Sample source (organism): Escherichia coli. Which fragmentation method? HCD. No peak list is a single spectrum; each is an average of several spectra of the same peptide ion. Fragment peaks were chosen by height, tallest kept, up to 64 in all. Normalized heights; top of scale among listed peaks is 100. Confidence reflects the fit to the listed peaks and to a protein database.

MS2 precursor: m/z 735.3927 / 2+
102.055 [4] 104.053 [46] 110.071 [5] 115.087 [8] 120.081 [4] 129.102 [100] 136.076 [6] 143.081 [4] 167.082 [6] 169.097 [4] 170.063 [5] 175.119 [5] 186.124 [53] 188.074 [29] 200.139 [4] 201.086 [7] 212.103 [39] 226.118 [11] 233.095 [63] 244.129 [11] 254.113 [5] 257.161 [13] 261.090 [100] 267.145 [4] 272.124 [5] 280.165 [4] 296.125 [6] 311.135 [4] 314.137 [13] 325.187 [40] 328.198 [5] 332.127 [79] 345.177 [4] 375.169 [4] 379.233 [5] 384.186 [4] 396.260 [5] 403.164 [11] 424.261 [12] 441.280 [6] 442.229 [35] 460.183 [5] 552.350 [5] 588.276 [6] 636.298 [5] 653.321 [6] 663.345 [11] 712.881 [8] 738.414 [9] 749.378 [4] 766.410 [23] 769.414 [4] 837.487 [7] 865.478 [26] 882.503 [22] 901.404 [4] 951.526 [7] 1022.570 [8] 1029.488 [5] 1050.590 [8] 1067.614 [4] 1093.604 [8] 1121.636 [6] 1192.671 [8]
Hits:
1. MEAAGKPTNKPNLV, probability 90%
Mods: none | Molecular formula: C63H108N18O20S | Cleavages seen: 5 of 13 | Residues whose order the peaks leave open: M1-E2, P7-V14
Marked peaks: immonium E 102.055; immonium M 104.053; a2 233.095; int EAA-H2O 254.113; int AGK 257.161; b2 261.090; int EAA 272.124; int PNL 325.187; int AAGK 328.198; b3 332.127; a4 375.169; b4 403.164; y4-H2O 424.261; b5 460.183; b6 588.276; y8-NH3 865.478; y8 882.503; y10-NH3 1050.590; y10 1067.614; y11-NH3 1121.636; y12-NH3 1192.671